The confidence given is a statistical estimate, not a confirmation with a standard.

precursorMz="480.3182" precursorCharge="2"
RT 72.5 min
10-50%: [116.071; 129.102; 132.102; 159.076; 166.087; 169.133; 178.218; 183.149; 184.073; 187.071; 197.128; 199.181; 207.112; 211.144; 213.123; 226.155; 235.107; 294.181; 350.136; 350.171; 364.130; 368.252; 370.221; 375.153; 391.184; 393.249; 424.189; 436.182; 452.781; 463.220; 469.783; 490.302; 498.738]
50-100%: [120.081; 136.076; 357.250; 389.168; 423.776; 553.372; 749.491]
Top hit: LPPVPVPKI - almost certain, 99%
PTMs: none
Monoisotopic mass: 958.6215 Da
Bond coverage: 5 of 8
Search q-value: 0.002
Source protein: Growth hormone receptor (GHR, P10912)
Species: Homo sapiens
Observed mass: 958.622 Da
Assigned peaks: 132.10: y_1+, 183.15: a_2+, 211.14: b_2+, 294.18: int PPV, 357.25: y_3+, 393.25: int PVPV, 423.78: y_8++, 490.30: int PPVPV, 553.37: y_5+, 749.49: y_7+

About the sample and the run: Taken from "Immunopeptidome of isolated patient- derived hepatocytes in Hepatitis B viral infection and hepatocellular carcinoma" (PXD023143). The sample originates from Homo sapiens. The sample: extract: HLA-I bound peptides (immunoprecipitation). Peptides analyzed as is, no protease digest. The instrument was Orbitrap Fusion Lumos, and the fragmentation method was HCD.